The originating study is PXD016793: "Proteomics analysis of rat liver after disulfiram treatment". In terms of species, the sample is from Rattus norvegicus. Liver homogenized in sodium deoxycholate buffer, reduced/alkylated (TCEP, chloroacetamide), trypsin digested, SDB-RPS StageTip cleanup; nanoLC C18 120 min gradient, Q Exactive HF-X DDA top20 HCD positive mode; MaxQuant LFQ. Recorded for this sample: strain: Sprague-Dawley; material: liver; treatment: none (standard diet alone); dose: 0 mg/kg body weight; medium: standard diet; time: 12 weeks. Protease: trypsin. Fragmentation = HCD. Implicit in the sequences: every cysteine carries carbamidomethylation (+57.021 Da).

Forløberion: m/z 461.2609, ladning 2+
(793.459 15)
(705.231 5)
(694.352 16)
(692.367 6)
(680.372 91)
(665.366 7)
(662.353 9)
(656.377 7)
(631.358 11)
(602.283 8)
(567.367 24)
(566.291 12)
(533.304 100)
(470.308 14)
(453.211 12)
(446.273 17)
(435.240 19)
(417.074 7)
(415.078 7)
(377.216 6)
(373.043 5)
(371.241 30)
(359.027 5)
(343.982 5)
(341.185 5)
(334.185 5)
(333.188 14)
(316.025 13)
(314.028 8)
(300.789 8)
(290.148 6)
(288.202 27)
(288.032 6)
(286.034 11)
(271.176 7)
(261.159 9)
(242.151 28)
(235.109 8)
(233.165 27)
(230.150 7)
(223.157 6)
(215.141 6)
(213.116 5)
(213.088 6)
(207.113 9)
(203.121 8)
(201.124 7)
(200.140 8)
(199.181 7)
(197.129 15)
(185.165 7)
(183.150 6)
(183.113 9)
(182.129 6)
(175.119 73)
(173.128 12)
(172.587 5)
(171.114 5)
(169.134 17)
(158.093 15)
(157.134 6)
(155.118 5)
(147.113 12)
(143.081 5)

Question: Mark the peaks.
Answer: y1 +R = 175.119; y3 +SA = 333.188; y4 +L = 446.273; y5 +S = 533.304; y6 +F = 680.372; y7 +L = 793.459; b3 +GAL = 242.151; y1-NH3 = 158.093; int(SL-CO) = 173.128; int(SL-H2O) = 183.113; int(SL) = 201.124; int(FS-CO) = 207.113; int(LF-CO) = 233.165; int(FS) = 235.109; int(LF) = 261.159

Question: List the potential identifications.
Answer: GALFSLSAR (prob. 95%)

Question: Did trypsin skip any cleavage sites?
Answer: Missed sites: 0.

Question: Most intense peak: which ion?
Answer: The ion observed at m/z 533.304 is y5. It represents the last 5 residues (SLSAR), charge 1+.